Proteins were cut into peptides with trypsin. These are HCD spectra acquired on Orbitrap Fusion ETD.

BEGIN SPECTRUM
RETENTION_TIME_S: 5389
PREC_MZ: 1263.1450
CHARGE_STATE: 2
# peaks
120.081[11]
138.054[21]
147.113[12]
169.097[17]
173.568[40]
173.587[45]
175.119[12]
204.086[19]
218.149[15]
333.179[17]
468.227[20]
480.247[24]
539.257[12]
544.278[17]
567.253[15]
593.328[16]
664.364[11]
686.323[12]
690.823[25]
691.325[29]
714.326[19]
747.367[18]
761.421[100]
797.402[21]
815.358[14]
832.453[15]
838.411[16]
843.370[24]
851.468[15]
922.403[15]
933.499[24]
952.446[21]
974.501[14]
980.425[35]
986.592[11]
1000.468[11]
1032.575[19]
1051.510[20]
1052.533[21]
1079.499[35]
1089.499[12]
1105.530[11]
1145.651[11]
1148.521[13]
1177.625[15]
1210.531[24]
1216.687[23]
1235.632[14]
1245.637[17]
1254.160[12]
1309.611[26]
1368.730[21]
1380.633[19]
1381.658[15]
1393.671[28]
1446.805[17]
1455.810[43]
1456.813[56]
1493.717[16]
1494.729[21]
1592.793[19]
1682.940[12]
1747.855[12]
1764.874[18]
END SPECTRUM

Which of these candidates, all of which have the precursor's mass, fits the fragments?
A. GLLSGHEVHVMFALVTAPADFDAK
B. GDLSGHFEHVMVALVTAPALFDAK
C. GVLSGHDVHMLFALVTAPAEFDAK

B. Matched b and y ions by option: 4 for A, 27 for B and 4 for C.

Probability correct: 0.99
Peak assignments: 147.113 -> y1, 218.149 -> y2, 333.179 -> y3, 480.247 -> y4, 593.328 -> y5, 664.364 -> y6, 761.421 -> y7, 832.453 -> y8, 933.499 -> y9, 1032.575 -> y10, 1145.651 -> y11, 1216.687 -> y12, 1446.805 -> y14, 1682.940 -> y16, 567.253 -> b6, 714.326 -> b7, 843.370 -> b8, 980.425 -> b9, 1079.499 -> b10, 1210.531 -> b11, 1309.611 -> b12, 1380.633 -> b13, 690.823 -> b13++, 1493.717 -> b14, 747.367 -> b14++, 1592.793 -> b15, 1764.874 -> b17, 838.411 -> b16-H2O++, 539.257 -> a6, 686.323 -> a7, 1254.160 -> precursor-H2O++, 169.097 -> internal-AP, 544.278 -> internal-PALFD, 120.081 -> F immonium, 691.325 -> b13++ iso1, 1494.729 -> b14 iso1